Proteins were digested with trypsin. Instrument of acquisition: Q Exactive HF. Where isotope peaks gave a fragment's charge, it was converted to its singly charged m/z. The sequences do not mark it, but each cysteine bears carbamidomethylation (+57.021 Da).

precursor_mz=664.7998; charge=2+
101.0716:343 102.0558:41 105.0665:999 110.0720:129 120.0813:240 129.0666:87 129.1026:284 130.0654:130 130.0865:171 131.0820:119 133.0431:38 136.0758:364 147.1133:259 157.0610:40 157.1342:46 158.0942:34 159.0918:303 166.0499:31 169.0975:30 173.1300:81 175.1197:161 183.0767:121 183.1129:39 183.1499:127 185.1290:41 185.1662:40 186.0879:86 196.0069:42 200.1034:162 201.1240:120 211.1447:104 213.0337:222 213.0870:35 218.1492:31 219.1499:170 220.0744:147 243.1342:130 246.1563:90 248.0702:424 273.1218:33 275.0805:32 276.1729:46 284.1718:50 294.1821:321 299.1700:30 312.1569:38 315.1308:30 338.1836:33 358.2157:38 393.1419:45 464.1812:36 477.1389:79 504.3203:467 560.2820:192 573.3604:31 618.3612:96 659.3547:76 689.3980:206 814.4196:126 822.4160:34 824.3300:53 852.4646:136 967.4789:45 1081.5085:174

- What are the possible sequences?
  SCNDYANPIFK, firm

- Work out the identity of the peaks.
  120.0813 [imm(F)] | 129.1026 [y(1)-H2O] | 130.0865 [y(1)-NH3] | 133.0431 [imm(C(cam))] | 136.0758 [imm(Y)] | 147.1133 [y(1)] | 220.0744 [a(2)] | 248.0702 [b(2)] | 276.1729 [y(2)-H2O] | 294.1821 [y(2)] | 358.2157 [int. PIF] | 393.1419 [int. NDY] | 464.1812 [int. NDYA] | 477.1389 [b(4)] | 504.3203 [y(4)] | 618.3612 [y(5)] | 689.3980 [y(6)] | 852.4646 [y(7)] | 967.4789 [y(8)]

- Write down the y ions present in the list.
  y1, y2, y4, y5, y6, y7 and y8.